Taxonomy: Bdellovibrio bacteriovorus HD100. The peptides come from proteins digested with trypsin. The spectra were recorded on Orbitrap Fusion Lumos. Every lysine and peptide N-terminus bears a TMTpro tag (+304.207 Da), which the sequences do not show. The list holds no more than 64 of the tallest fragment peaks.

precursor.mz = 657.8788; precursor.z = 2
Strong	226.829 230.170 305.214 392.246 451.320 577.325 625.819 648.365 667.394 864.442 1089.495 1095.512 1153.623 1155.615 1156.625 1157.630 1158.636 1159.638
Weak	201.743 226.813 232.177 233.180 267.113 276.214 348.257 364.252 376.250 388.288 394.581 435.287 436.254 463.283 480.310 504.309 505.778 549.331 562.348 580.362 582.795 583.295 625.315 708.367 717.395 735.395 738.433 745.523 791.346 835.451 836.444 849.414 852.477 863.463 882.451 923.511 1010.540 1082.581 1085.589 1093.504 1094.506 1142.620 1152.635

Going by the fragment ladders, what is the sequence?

The precursor has m/z 657.8788 and charge 2+, which gives a neutral mass of 1313.743 Da.

y ions read from the C-terminal end; the starting point is water plus a proton (19.018):
y1 451.320: +432.302 = K(+304.21)
y2 580.362: +129.042 = E
y3 667.394: +87.032 = S
y4 738.433: +71.039 = A
y5 852.477: +114.044 = N
y6 923.511: +71.034 = A
From: last y ion; to: whole peptide (MH+); difference: 391.24 = S with the terminal +304.21

Reading the b ions from the N-terminus, with a proton (1.007) as the start:
b1 392.246: +391.239 = S with the terminal +304.21
b2 463.283: +71.037 = A
b3 577.325: +114.042 = N
b4 648.365: +71.040 = A
b5 735.395: +87.030 = S
b6 864.442: +129.047 = E
Subtracting water and the last b ion from MH+: 432.30 = K(+304.21)

matched_peptide = SANASEK; calculated_mass = 1313.744 Da.

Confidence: 0.99
Assigned peaks: 305.21: tag ion, 364.25: a1, 392.25: b1, 435.29: a2, 451.32: y1, 463.28: b2, 549.33: a3, 562.35: y2-18, 577.33: b3, 580.36: y2, 648.37: b4, 667.39: y3, 735.40: b5, 738.43: y4, 835.45: y5-17, 836.44: a6, 852.48: y5, 864.44: b6, 923.51: y6